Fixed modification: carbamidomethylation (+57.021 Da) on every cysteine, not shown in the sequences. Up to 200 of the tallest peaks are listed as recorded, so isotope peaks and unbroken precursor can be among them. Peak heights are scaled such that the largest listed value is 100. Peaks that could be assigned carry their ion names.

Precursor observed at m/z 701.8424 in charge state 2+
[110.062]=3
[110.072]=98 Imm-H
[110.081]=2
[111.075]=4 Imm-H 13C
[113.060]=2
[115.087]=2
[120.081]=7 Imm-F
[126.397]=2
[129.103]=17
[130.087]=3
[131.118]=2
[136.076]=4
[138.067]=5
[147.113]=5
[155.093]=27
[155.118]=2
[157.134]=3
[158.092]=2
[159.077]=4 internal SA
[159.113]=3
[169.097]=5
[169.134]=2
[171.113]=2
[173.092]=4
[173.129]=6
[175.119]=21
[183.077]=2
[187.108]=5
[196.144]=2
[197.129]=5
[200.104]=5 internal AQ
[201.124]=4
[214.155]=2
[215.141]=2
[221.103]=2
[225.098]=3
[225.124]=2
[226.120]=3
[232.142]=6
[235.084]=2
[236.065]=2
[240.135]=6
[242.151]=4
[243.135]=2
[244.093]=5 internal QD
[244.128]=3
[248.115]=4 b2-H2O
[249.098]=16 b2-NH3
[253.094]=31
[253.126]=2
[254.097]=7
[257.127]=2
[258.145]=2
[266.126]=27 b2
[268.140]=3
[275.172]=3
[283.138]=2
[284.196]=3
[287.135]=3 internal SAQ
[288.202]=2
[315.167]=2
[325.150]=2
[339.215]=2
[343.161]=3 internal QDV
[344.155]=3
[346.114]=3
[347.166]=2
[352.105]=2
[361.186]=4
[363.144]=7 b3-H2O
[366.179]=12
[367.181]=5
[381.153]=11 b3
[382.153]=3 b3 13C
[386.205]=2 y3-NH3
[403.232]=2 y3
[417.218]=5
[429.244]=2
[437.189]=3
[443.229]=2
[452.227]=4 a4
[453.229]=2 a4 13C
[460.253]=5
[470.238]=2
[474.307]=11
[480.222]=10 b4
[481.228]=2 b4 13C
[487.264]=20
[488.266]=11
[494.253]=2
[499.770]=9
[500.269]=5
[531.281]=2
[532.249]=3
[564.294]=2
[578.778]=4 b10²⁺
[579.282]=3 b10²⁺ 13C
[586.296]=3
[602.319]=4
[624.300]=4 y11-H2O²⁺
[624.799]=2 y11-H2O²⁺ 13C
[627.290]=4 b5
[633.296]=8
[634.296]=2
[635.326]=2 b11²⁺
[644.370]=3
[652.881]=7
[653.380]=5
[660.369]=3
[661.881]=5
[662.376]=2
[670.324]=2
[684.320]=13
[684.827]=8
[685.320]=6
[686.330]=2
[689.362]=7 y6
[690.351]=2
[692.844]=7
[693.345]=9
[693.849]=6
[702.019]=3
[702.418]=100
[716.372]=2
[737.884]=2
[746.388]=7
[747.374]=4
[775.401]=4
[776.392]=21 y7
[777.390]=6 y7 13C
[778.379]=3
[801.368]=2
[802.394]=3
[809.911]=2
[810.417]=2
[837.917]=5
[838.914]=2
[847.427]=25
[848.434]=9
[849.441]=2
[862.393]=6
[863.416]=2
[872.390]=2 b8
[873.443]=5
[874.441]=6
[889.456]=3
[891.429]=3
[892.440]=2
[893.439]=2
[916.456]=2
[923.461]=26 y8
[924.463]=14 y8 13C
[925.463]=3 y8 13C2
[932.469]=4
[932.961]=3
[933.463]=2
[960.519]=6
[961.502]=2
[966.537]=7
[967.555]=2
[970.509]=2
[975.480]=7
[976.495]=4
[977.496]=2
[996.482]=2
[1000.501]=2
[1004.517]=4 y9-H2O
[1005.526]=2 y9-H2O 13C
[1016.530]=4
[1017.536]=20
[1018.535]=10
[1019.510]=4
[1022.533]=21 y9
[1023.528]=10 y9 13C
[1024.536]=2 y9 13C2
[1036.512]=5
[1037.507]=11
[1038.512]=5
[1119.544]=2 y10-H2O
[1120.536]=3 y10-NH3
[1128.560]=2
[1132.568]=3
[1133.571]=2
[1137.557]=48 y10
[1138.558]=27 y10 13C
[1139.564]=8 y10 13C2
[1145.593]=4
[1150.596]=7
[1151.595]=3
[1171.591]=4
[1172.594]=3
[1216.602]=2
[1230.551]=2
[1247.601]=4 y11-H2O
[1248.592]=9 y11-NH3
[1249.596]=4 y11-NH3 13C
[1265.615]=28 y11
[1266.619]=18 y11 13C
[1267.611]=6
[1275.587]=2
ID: HQDVFSSAQRLD
Chance of being right: 99%
Mods: none; Formula: C59H91N19O21; Calculated monoisotopic mass: 1401.6637 Da; Matched intensity: 38%; Protein: Laminin subunit gamma-2 (LAMC2, Q13753); Location: 236-247; Protein's organism: Homo sapiens; Specificity: one end was not made by the enzyme

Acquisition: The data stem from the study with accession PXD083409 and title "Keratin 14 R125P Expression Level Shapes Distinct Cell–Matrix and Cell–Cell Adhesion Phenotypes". Species of origin: Homo sapiens. Experimental condition: material: integrin adhesion complexes from keratinocytes; time: 72 h culture; extract: DTBP-crosslinked integrin adhesion complex isolation, in-gel trypsin digestion. The protease used was trypsin. Acquisition was done on Q Exactive HF.